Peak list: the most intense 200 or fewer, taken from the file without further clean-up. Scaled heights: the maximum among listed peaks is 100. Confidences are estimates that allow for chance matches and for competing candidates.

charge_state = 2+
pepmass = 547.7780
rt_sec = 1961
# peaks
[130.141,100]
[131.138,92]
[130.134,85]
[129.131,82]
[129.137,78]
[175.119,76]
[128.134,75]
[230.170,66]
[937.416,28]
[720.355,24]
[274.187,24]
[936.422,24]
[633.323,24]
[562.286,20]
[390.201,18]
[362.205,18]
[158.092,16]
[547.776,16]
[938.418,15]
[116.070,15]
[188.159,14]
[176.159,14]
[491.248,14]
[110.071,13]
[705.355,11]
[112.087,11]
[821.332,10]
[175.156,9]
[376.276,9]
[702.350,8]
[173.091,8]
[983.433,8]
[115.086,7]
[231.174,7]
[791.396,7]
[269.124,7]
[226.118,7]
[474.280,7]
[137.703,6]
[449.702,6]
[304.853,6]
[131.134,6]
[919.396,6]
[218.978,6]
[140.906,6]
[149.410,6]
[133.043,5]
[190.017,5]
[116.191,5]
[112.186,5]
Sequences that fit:
* [TMT6plex]-C[Carbamidomethyl]TAASAER (confident)
Modifications: a TMT 6/10/11-plex tag on the N-terminus and carbamidomethylation on C1; Elemental formula: C40[13C]4H76N13[15N]O16S; Calculated mass: 1093.5389 Da; Share of listed intensity explained: 76%; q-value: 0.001; Observed mass: 1093.541 Da
Fragment annotation: 112.087 Imm-R-NH3; 128.134 reporter; 129.131 reporter; 129.137 reporter; 130.134 reporter; 130.141 reporter; 131.134 reporter; 131.138 reporter; 133.043 Imm-C(cam); 158.092 y1-NH3; 173.091 internal TA; 175.119 y1; 230.170 intact tag; 231.174 intact tag isotope; 362.205 a1; 390.201 b1; 491.248 b2; 547.776 prec 2+; 562.286 b3; 633.323 b4; 702.350 b5-H2O; 705.355 y7; 720.355 b5; 791.396 b6

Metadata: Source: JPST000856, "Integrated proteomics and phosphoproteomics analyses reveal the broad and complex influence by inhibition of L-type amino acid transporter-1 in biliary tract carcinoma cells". Sample species: Homo sapiens. Recorded for this sample: strain: KKU-213; material: biliary tract cancer cells; extract: whole proteome. The peptides come from proteins digested with trypsin. Instrument for these spectra: Q Exactive.